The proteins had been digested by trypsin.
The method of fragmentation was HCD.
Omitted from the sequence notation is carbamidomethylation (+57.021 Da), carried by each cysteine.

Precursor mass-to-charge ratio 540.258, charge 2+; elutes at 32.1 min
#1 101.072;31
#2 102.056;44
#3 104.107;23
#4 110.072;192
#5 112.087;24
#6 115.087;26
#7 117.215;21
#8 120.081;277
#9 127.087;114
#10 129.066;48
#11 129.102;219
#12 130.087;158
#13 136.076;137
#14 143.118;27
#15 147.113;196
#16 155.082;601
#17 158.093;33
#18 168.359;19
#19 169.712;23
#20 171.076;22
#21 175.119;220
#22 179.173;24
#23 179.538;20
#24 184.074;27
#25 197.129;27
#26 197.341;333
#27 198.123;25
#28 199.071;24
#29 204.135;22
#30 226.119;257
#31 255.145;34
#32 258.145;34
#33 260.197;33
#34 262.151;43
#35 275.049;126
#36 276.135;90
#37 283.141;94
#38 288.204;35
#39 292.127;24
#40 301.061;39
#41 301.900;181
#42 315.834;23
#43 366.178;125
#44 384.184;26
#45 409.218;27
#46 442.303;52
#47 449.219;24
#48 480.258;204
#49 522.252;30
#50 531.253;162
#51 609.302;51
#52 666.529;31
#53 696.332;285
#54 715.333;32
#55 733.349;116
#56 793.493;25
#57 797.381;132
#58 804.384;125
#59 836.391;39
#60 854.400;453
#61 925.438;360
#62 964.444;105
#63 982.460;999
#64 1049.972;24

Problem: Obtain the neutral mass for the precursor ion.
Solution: 1078.501 Da, from (m/z − 1.00728) × 2.

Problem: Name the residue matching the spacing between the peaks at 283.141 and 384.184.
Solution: The match is threonine (T): gap 101.043, residue mass 101.048.

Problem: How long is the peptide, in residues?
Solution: The peptide is 11 residues long.

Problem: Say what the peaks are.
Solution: y1 +R at 175.119, y2 +S at 262.151, y3 +F at 409.218, y4 +A at 480.258, y5 +E at 609.302, y6 +S at 696.332, y7 +T at 797.381, y8 +G at 854.400, y9 +A at 925.438, y10 +G at 982.460, b2 +PG at 155.082, b3 +A at 226.119, b4 +G at 283.141, b5 +T at 384.184, y1-NH3 at 158.093, y8-H2O at 836.391, y10-H2O at 964.444, b5-H2O at 366.178, a2 at 127.087, a3 at 198.123, a4 at 255.145, precursor-H2O++ at 531.253, int. GA-CO at 101.072, int. GA at 129.066, imm. E at 102.056, imm. R-NH3 at 112.087, imm. F at 120.081

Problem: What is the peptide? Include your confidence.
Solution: PGAGTSEAFSR (99%)

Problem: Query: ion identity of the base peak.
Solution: m/z 982.460 is due to y10, that is, the last 10 residues (GAGTSEAFSR), charge 1+.

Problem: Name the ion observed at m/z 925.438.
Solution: The peak at m/z 925.438 comes from y9, that is, the last 9 residues (AGTSEAFSR), charge 1+.

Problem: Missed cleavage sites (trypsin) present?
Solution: None were missed.